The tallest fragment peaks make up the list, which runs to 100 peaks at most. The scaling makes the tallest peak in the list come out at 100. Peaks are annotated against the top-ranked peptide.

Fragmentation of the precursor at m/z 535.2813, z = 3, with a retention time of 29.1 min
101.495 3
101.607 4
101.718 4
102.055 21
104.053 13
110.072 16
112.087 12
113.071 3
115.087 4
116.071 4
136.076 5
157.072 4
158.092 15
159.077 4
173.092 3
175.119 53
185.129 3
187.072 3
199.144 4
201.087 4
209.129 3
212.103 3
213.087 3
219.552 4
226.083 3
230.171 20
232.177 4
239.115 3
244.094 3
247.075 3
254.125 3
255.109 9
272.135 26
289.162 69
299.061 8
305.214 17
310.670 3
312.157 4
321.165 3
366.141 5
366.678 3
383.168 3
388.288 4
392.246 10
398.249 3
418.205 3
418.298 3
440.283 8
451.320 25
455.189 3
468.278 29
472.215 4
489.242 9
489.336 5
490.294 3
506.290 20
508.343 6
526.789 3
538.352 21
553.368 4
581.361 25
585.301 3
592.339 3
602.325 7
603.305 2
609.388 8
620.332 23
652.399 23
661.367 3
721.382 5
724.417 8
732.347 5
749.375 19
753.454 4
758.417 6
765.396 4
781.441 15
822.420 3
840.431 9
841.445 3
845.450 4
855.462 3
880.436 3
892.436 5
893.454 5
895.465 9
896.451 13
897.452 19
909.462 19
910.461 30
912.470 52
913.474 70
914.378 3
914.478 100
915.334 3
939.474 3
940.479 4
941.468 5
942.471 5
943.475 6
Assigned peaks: 451.320 -> y1; 538.352 -> y2; 609.388 -> y3; 724.417 -> y4; 855.462 -> y5; 392.246 -> b1; 506.290 -> b2; 620.332 -> b3; 749.375 -> b4; 602.325 -> b3-18; 603.305 -> b3-17; 732.347 -> b4-17; 592.339 -> a3; 721.382 -> a4; 102.055 -> imm. E; 104.053 -> imm. M; 305.214 -> whole tag
Potential peptides:
1. [TMTpro]-SNNEMDASK[TMTpro], 99%
Molecular formula: C53[13C]14H112N14[15N]4O24S; Calculated monoisotopic mass: 1602.8169 Da; Explained intensity: 20%; Backbone bonds with an ion: 8 of 8; Species: Arabidopsis thaliana

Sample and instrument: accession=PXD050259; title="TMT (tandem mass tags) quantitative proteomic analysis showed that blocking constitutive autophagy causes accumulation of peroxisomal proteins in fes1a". Taxonomy: Arabidopsis thaliana. Sample conditions: material: seedlings; medium: MS solid medium. The enzyme used for digestion was trypsin. These are HCD spectra acquired on Q Exactive HF.